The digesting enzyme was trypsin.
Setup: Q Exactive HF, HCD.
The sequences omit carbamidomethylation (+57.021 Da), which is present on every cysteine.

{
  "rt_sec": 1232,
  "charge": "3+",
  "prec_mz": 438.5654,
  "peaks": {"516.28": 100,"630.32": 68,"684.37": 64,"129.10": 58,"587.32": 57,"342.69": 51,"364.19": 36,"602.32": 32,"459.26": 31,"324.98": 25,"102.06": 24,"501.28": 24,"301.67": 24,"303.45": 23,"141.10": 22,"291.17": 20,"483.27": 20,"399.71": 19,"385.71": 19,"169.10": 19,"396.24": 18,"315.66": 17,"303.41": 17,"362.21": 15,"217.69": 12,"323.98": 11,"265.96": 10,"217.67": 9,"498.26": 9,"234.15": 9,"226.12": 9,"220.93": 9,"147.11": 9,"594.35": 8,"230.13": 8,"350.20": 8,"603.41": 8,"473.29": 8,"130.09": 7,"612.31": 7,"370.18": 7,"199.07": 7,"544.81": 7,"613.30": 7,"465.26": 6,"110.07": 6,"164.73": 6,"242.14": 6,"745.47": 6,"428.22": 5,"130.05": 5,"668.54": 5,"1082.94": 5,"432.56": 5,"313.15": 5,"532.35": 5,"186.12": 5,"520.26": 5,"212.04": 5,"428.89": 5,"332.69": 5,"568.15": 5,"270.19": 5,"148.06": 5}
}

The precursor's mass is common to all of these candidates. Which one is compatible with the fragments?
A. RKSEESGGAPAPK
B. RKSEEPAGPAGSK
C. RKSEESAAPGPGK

Option: B; peptide: RKSEEPAGPAGSK.

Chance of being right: 0.99
Fragment ions: {"102.06": "immonium E", "129.10": "y1-H2O", "130.09": "y1-NH3", "141.10": "internal-PA-CO", "147.11": "y1", "169.10": "internal-PA", "226.12": "internal-PAG", "230.13": "y5^2+", "234.15": "y2", "242.14": "b4-H2O^2+", "291.17": "y3", "313.15": "internal-PAGS", "315.66": "b5^2+", "342.69": "y8^2+", "362.21": "y4", "364.19": "b6^2+", "399.71": "b7^2+", "428.22": "b8^2+", "432.56": "precursor-H2O^3+", "459.26": "y5", "483.27": "b4-H2O", "498.26": "y6-H2O", "501.28": "b4", "516.28": "y6", "587.32": "y7", "602.32": "a5", "612.31": "b5-H2O", "613.30": "b5-NH3", "630.32": "b5", "684.37": "y8"}